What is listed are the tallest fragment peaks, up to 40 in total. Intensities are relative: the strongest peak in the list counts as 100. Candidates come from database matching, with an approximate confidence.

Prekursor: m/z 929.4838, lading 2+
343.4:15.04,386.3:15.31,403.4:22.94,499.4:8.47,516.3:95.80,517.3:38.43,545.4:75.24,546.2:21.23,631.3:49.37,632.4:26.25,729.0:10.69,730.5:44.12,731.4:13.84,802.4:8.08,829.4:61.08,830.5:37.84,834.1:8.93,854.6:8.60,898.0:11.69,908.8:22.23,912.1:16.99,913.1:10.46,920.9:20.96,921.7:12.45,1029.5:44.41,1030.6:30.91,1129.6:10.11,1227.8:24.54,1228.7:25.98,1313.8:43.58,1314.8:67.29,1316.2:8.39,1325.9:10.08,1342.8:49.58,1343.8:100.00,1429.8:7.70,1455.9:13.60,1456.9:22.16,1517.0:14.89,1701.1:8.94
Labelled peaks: y_3 +PMR (403.4), y_4 +I (516.3), y_5 +D (631.3), y_9 (1029.5), y_12 +GQV (1313.8), b_1 +[+229.1629]-L (343.4), b_3 +SN[+0.9840] (545.4), b_5 +GQ (730.5), b_6 +V (829.4), b_10 (1227.8), b_11 +D (1342.8), b_12 +I (1455.9), y_3-NH3 (386.3), y_4-NH3 (499.4), b_11-NH3 (1325.9), prec-H2O^2 (920.9), b_3 13C (546.2), y_5 13C (632.4), b_5 13C (731.4), b_6 13C (830.5), y_9 13C (1030.6)
Shortlist:
1) [+229.1629]-LSN[+0.9840]GQVPSVDDIPMR	0.98
Mods: a TMT 6/10/11-plex tag on the N-terminus and deamidation on N3
Error: +1.4 ppm
Protein match: DUF214 family protein (PAPYR_256, A0ABQ8UV89)
Location: 1002-1016
Neutral mass: 1856.953 Da
Residues whose order the peaks leave open: S2-N3, G4-Q5, P7-D10, P13-R15

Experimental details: Taxonomy: Paratrimastix pyriformis. Recorded for this sample: material: cells; tmt channels: differential centrifugation subcellular fractions (LOPIT). The protease used was trypsin. The mass spectrometer used was Orbitrap Fusion, with CID as the fragmentation method. Expect fragment mass errors of up to 0.5 m/z.